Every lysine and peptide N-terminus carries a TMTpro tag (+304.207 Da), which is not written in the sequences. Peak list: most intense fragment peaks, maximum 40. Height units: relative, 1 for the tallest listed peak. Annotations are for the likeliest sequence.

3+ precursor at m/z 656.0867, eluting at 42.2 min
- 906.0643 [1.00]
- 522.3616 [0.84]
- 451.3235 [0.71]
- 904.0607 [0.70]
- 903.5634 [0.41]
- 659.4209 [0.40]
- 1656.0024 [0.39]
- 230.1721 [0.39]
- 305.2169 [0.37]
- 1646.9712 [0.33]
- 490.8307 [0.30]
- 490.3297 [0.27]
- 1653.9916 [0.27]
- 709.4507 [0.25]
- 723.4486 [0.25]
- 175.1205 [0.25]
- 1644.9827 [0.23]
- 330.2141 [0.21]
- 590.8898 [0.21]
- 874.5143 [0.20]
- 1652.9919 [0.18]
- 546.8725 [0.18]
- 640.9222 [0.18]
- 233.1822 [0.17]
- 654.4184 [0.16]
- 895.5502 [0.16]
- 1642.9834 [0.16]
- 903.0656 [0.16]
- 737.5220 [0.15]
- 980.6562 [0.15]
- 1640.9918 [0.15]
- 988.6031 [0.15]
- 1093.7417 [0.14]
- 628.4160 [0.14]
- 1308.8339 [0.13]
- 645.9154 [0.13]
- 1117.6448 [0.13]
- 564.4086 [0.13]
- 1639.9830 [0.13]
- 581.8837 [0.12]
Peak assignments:
  451.3235 y1 +K
  522.3616 y2 +A
  659.4209 y3 +H
  330.2141 y3 2+
  874.5143 y5 +SQ
  737.5220 b1 +K
  490.3297 b3 2+ +IE
  546.8725 b4 2+ +I
  654.4184 b6 2+ +SQ
  305.2169 whole tag
  490.8307 b3 2+ M+1
Proposed peptide: KIEISQHAK, probability 0.99
Calculated monoisotopic mass: 1965.2193 Da | Error: +9.6 ppm | Explained intensity: 35% | Bond coverage: 6 of 8 | Protein match: Large ribosomal subunit protein eL43 (Rpl37a, P61514) | Protein's organism: Mus musculus

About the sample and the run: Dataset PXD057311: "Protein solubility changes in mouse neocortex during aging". Sampled organism(s): Mus musculus. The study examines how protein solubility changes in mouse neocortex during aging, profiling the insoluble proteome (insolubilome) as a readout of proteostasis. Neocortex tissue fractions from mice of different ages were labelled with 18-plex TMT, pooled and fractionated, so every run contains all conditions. Sample details: run type: fraction series; material: neocortex; fraction: basic pH fraction 20. The sample was digested using trypsin. Spectra from Orbitrap Exploris 480, fragmentation method HCD.